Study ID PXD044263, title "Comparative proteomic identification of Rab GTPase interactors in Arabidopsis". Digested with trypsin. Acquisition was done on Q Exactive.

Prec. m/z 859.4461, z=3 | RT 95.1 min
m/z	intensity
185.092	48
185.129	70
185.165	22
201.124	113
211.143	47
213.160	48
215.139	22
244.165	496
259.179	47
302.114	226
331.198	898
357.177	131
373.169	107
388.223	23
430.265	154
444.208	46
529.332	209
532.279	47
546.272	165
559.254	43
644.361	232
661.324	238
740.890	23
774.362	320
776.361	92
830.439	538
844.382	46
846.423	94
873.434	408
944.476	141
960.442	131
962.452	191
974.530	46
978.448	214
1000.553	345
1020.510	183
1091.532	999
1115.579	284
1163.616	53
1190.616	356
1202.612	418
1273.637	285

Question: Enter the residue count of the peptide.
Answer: The peptide has 24 residues.

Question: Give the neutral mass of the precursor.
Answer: (m/z − 1.00728) × 3 = 2575.316 Da.

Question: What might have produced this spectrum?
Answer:
1. IDQSSKDVFAVLASDGLWDVVSPK, probability 0.99

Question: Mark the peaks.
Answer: 244.17 y2, 331.20 y3, 430.27 y4, 529.33 y5, 644.36 y6, 830.44 y7, 1000.55 y9, 1115.58 y10, 1202.61 y11, 1273.64 y12, 357.18 b3, 444.21 b4, 774.36 b7, 873.43 b8, 1020.51 b9, 1091.53 b10, 546.27 b10++, 1190.62 b11, 201.12 a2, 185.09 int. SP, 185.13 int. LA, 185.17 int. VL-CO, 213.16 int. VL, 302.11 int. WD, 373.17 int. SDGL

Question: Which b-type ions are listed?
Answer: b3, b4, b7, b8, b9, b10 and b11.

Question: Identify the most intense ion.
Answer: The ion observed at m/z 1091.532 is b10. It represents the first 10 residues (IDQSSKDVFA), charge 1+.

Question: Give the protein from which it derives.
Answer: Protein phosphatase 2C 70 (KAPP, P46014), residues 507 to 530 (shared; other genes: 3).

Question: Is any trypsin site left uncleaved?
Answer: 1, namely after K6.